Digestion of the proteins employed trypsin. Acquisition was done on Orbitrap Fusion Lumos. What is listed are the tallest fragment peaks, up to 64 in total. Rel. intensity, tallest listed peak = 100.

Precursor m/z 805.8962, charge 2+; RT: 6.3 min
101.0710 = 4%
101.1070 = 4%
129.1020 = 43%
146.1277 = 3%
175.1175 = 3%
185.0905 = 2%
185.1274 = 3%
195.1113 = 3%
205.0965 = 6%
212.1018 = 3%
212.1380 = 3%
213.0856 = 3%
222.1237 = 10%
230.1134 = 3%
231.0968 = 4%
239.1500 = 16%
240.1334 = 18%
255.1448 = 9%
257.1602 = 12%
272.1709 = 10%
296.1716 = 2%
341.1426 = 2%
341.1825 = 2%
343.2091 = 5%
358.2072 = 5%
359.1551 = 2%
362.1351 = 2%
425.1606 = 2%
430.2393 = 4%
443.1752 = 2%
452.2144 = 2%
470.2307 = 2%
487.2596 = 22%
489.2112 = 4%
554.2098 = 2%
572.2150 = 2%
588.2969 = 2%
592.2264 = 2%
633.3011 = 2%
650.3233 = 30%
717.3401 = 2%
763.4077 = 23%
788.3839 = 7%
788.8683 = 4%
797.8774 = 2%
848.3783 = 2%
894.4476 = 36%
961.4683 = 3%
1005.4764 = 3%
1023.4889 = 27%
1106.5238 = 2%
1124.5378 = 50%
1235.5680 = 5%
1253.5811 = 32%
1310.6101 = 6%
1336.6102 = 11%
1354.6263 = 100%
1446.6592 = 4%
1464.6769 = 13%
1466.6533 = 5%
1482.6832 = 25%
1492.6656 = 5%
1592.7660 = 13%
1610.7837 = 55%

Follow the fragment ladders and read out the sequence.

The precursor sits at m/z 805.8962 with charge 2+, so the neutral mass is 1609.778 Da.

y ions in order from the C-terminus, measured from water plus a proton (19.018):
y1 175.1175: +156.0997 = R
y2 272.1709: +97.0534 = P
y3 343.2091: +71.0382 = A
y4 430.2393: +87.0302 = S
y6 650.3233: +220.0840 = a mass that would fit G + Y
y7 763.4077: +113.0844 = L/I
y8 894.4476: +131.0399 = M
y9 1023.4889: +129.0413 = E
y11 1253.5811: +230.0922 = a mass that would fit E + T, or M + V
y12 1354.6263: +101.0452 = T
y13 1482.6832: +128.0569 = Q
From the end of the y ladder to the whole peptide (MH+): 128.10 = K

b series, read from the N-terminus, starting from a proton (1.007):
b2 257.1602: +256.1529 = a mass that would fit K + Q
b3 358.2072: +101.0470 = T
b5 588.2969: +230.0897 = a mass that would fit E + T, or M + V
b6 717.3401: +129.0432 = E
b7 848.3783: +131.0382 = M
b8 961.4683: +113.0900 = L/I

From these steps alone: KQT(230.0897 Da)EML(220.0840 Da)SAPR. Mass does not tell L from I, so L stands for either.

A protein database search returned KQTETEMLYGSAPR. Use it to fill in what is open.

230.0897: ET, 230.090 by calculation
220.0840: YG, 220.085 by calculation
Its calculated mass is 1609.777 Da, and the precursor gives 1609.778.

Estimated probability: 99%
Marked peaks: y12+ at 1354.6263; precursor+ at 1610.7837; y8+ at 894.4476; y11+ at 1253.5811; y6+ at 650.3233; y9+ at 1023.4889; y13+ at 1482.6832; y7+ at 763.4077; b2-NH3+ at 240.1334; b2-H2O+ at 239.1500; y13-H2O+ at 1464.6769; b2+ at 257.1602; y12-H2O+ at 1336.6102; y2+ at 272.1709; y2-NH3+ at 255.1448; y11-H2O+ at 1235.5680; y3+ at 343.2091; b3+ at 358.2072; Imm-Q at 101.0710; a1+ at 101.1070; int. TE at 231.0968; y4+ at 430.2393; int. QT at 230.1134; b8+ at 961.4683; y1+ at 175.1175; int. QT-H2O at 212.1018; y9-H2O+ at 1005.4764; int. TE-H2O at 213.0856; b3-NH3+ at 341.1825; b9-H2O+ at 1106.5238; int. QTE-H2O at 341.1426; int. TEM at 362.1351; b7+ at 848.3783; int. QTE at 359.1551; b6+ at 717.3401; y6-NH3+ at 633.3011; b5+ at 588.2969